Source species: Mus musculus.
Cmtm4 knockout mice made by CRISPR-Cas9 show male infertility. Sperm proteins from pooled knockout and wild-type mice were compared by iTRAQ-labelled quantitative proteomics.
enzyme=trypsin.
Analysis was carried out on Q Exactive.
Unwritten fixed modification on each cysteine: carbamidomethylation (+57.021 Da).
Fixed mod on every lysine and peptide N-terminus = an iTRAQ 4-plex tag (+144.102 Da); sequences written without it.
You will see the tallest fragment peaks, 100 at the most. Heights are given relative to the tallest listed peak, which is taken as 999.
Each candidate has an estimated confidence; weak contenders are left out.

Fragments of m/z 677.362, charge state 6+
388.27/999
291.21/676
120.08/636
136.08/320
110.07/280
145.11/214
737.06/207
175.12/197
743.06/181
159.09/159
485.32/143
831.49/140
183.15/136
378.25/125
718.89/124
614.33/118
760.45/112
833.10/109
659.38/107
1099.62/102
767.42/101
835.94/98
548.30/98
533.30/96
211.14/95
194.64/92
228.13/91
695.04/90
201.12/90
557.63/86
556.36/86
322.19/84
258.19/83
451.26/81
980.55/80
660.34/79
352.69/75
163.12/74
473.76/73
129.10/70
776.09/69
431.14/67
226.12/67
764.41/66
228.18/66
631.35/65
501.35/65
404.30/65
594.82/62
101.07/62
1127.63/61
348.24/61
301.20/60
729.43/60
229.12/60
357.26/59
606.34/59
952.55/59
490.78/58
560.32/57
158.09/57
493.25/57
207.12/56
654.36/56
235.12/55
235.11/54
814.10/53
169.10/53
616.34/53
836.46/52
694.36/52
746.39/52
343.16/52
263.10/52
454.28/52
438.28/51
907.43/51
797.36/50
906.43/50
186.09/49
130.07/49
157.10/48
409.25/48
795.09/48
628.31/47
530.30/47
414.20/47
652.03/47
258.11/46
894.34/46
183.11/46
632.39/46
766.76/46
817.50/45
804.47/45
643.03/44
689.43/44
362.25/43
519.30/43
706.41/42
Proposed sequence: LVQFQAPHLEEPHLGLESGVGGGVVDLNAFDSTLPK, secure, 99%
Theoretical neutral mass: 4058.1357 Da
Matched intensity: 60%
Bond coverage: 23 of 35
From protein: Oxaloacetate tautomerase Fahd2a, mitochondrial (Fahd2a, Q3TC72)
Protein's organism: Mus musculus
Observed mass: 4058.128 Da
Annotation:
- 388.27: y2
- 291.21: y1
- 120.08: immonium F
- 110.07: immonium H
- 145.11: cleaved tag
- 743.06: b19^3
- 485.32: b3
- 831.49: b6
- 183.15: internal LP-28
- 718.89: b11^2
- 614.33: b15^3
- 760.45: b5
- 833.10: b23^3
- 767.42: b12^2
- 835.94: b13^2
- 533.30: b8^2
- 211.14: internal LP
- 194.64: y2^2
- 228.13: internal VQ
- 695.04: b17^3
- 201.12: internal DL-28
- 557.63: b13^3
- 258.19: b1
- 129.10: internal GV-28
- 776.09: b20^3
- 501.35: y3
- 101.07: immonium Q
- 229.12: internal DL
- 357.26: b2
- 158.09: internal NA-28
- 207.12: internal PH-28
- 654.36: b10^2
- 235.12: internal PH
- 235.11: internal FD-28
- 814.10: b22^3
- 169.10: internal AP
- 616.34: y10-18^2
- 343.16: internal DLN
- 263.10: internal FD
- 186.09: internal NA
- 157.10: internal GV
- 795.09: b21^3
- 414.20: internal DLNA
- 652.03: b16^3
- 632.39: b4
- 689.43: y5